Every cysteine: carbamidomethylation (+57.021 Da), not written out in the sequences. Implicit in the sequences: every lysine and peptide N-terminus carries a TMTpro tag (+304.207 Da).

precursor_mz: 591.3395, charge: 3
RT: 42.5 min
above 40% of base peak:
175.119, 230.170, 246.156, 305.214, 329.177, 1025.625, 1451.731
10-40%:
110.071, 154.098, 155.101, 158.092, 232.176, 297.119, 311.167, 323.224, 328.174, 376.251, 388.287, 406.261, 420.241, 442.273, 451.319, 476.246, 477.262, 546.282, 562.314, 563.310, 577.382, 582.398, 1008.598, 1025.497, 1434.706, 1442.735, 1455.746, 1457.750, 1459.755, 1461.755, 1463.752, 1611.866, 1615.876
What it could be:
  TLSEKETEAR, 90%
Modifications: only the fixed ones | Chemical formula: C63[13C]14H132N16[15N]4O26 | Theoretical neutral mass: 1770.9973 Da | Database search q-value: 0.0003 | From protein: Nucleoprotein TPR (Tpr, F6ZDS4) | Taxon: Mus musculus | Precursor neutral mass: 1770.997 Da
Explained peaks: 305.214: cleaved tag; 175.119: y(1); 246.156: y(2); 476.246: y(4); 406.261: b(1); 158.092: y(1)-NH3

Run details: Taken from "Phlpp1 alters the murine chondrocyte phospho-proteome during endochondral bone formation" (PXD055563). Sample: Mus musculus. Sample details: material: chondrocytes; extract: total protein (unenriched); fraction: 01. Peptides were generated by digestion with trypsin. Instrument used: Orbitrap Fusion Lumos.